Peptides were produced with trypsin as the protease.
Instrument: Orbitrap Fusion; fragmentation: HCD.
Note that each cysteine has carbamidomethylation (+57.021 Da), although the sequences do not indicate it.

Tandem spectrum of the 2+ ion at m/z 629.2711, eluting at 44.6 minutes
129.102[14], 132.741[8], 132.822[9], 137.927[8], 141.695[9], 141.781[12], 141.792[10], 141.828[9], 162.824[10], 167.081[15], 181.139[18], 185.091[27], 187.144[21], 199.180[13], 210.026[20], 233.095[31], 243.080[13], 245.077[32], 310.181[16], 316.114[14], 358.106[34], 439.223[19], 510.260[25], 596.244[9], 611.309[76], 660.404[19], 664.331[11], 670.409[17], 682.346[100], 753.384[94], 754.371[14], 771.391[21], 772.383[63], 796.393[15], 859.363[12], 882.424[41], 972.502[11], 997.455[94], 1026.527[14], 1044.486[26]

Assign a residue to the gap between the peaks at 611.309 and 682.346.
The gap comes to 71.037. The residue that fits is alanine (A), residue mass 71.037.

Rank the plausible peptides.
EMDEAATAEER[Label:13C(6)] [0.99]

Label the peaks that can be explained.
* 181.139 = y1
* 233.095 = a2
* 243.080 = b2-H2O
* 245.077 = int(DE)
* 310.181 = y2
* 316.114 = int(DEA)
* 358.106 = b3-H2O
* 439.223 = y3
* 510.260 = y4
* 611.309 = y5
* 664.331 = y6-H2O
* 682.346 = y6
* 753.384 = y7
* 882.424 = y8
* 997.455 = y9

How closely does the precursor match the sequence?
From the calculated m/z, 629.2716, an error of -0.8 ppm follows.

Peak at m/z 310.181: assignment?
The annotation at m/z 310.181 is y2, which stands for the last 2 residues (ER), charge 1+.

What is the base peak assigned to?
The annotation at m/z 682.346 is y6, which stands for the last 6 residues (ATAEER), charge 1+.

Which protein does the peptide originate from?
Eukaryotic translation initiation factor 4 gamma 1 (EIF4G1, Q04637), residues 867 to 877.